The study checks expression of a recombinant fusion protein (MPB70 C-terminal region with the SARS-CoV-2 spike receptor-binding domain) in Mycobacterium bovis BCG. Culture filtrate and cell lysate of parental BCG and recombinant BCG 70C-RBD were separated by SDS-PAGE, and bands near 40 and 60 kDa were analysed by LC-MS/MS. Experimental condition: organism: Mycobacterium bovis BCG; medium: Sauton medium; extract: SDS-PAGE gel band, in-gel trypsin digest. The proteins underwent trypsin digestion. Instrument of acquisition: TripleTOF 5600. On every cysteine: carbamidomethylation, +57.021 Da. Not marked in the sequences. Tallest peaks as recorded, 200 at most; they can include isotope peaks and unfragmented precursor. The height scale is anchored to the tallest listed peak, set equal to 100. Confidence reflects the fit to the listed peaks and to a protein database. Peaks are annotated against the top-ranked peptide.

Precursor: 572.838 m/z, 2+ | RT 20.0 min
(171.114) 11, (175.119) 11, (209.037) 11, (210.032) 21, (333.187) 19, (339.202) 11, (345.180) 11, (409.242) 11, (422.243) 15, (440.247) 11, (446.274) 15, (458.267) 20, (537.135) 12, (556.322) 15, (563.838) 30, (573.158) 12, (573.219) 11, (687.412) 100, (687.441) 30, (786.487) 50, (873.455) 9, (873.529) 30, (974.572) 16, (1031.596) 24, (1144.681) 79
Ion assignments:
171.114 → b2
175.119 → y1
333.187 → y3
345.180 → int. GTSV
440.247 → b5-H2O
446.274 → y4
458.267 → b5
556.322 → y5-H2O
563.838 → precursor-H2O²⁺
687.412 → y6
786.487 → y7
873.529 → y8
974.572 → y9
1031.596 → y10
1144.681 → precursor
Best candidate: LGTSVIQLSAR, almost certain
Modified residues: none
Calculated monoisotopic mass: 1143.6612 Da
Matched intensity: 75%
Bond coverage: 8 of 10
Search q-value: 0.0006
Observed mass: 1143.661 Da
Stretches of unproven order: I6-Q7, S9-A10